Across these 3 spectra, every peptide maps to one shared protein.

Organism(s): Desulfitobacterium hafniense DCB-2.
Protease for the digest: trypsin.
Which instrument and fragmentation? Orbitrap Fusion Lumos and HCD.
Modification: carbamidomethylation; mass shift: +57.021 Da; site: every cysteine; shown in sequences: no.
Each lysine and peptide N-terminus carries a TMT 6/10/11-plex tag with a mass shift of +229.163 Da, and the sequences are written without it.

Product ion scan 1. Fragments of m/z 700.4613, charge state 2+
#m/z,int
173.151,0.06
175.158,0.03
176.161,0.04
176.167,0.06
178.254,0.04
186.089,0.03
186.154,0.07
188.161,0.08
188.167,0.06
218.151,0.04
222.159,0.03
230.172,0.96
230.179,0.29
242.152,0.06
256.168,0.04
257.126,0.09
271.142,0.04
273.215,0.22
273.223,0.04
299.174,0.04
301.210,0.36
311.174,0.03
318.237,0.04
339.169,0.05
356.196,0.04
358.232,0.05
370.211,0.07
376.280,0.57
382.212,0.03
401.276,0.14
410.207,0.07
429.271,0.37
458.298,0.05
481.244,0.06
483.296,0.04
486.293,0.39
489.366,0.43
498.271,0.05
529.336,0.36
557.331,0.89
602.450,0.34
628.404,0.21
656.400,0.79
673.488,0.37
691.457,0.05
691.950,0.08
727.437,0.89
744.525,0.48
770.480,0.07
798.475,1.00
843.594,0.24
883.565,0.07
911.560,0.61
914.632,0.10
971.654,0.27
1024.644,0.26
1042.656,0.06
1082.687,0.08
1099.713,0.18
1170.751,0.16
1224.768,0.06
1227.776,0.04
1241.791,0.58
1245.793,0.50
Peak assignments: 798.48 b7, 230.17 whole tag, 557.33 b4, 727.44 b6, 656.40 b5, 911.56 b8, 376.28 y1, 744.53 y5, 489.37 y2, 486.29 b3, 429.27 b2, 673.49 y4, 529.34 a4, 301.21 b1, 602.45 y3, 971.65 y8, 1024.64 b9, 843.59 y6, 273.22 a1, 628.40 a5, 1099.71 y9, 401.28 a2, 914.63 y7, 257.13 int. QGA, 691.95 prec-NH3^2, 1082.69 y9-NH3, 883.57 a8, 770.48 a7, 242.15 int. AVA, 691.46 prec-H2O^2, 458.30 a3, 299.17 int. GAVA, 256.17 int. AAL, 356.20 int. QGAV, 186.09 int. QG
Rank 1: AQGAVAALLK
ID confidence: 99%
Also possible: none

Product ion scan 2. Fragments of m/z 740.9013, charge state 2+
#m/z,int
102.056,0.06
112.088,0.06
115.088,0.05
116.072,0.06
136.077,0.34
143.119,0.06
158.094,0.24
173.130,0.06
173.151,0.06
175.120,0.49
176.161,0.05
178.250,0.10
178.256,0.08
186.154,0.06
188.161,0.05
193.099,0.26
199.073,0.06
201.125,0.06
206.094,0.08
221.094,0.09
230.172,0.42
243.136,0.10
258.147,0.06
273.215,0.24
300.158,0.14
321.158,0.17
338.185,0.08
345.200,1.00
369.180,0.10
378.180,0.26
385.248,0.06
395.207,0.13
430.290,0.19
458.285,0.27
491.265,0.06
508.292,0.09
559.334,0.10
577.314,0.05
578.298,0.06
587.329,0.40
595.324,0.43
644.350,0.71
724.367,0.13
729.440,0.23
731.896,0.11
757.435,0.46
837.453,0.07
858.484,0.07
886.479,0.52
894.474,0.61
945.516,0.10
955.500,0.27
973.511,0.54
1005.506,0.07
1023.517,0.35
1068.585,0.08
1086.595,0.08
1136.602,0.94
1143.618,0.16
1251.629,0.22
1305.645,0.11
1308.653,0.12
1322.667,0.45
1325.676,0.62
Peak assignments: 345.20 b1, 1136.60 y10, 644.35 b4, 894.47 y8, 973.51 b7, 886.48 b6, 175.12 y1, 757.44 b5, 595.32 y5, 230.17 whole tag, 587.33 b3, 1023.52 y9, 136.08 imm. Y, 955.50 b7-H2O, 458.29 b2, 193.10 int. GY-CO, 378.18 y3-NH3, 158.09 y1-NH3, 729.44 a5, 430.29 a2, 321.16 y2-NH3, 1143.62 b9, 300.16 int. IEG, 395.21 y3, 724.37 y6, 731.90 prec-H2O^2, 559.33 a3, 945.52 a7, 243.14 int. IE, 221.09 int. GY, 508.29 y4, 1068.59 b8-H2O, 1086.60 b8, 338.19 y2, 858.48 a6, 1005.51 y9-H2O, 837.45 y7, 102.06 imm. E, 491.27 y4-NH3, 201.13 int. SI, 173.13 int. SI-CO, 258.15 int. SIG, 578.30 y5-NH3, 112.09 imm. R-NH3, 577.31 y5-H2O
Rank 1: DIEGIESIGYR
ID confidence: 99%
Also possible: none

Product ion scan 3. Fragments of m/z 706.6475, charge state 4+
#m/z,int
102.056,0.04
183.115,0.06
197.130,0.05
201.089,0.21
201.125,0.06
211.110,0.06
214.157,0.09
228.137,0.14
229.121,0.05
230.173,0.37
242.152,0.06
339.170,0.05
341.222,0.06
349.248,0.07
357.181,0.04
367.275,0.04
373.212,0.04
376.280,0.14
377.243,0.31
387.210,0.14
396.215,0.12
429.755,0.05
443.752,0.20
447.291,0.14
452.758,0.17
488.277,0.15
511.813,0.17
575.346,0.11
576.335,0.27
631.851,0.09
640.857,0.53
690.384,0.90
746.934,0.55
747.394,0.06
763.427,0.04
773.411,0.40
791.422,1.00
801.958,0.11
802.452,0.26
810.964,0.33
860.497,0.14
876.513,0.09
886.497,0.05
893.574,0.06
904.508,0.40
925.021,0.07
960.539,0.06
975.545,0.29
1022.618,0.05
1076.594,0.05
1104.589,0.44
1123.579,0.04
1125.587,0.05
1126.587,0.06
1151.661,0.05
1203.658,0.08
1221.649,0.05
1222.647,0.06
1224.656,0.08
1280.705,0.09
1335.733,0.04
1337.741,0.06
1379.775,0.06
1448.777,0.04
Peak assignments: 791.42 b5, 746.93 y8^2, 640.86 y6^2, 1104.59 b8, 773.41 b5-H2O, 904.51 b6, 230.17 whole tag, 810.96 y9^2, 377.24 b1, 975.55 b7, 576.34 y5^2, 802.45 y9-NH3^2, 201.09 int. AE, 511.81 y4^2, 228.14 int. VQ, 376.28 y1, 447.29 y3^2, 860.50 y10^2, 575.35 b3, 801.96 y9-H2O^2, 1280.71 y6, 631.85 y6-H2O^2, 876.51 a6, 214.16 int. QL-CO, 1224.66 b17^2, 1203.66 b9, 925.02 y11^2, 349.25 a1, 211.11 int. EV-H2O, 201.13 int. EV-CO, 893.57 y3, 242.15 int. QL, 341.22 int. VQL, 960.54 y12^2, 1379.78 y7, 1151.66 y5, 339.17 int. EVQ-H2O, 1022.62 y4, 1076.59 a8, 886.50 b6-H2O, 229.12 int. EV, 357.18 int. EVQ, 367.28 y2^2, 102.06 imm. E, 763.43 a5
Rank 1: FPTDTLAEVQLVEEECKK
ID confidence: 99%
Also possible: none

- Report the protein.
  Formate--tetrahydrofolate ligase 2 (fhs2, Q24ZZ8).

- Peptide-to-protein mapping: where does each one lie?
  AQGAVAALLK (242-251), FPTDTLAEVQLVEEECKK (384-401), DIEGIESIGYR (472-482).

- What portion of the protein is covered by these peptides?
  They cover 7% of the protein, 39 of its 558 residues.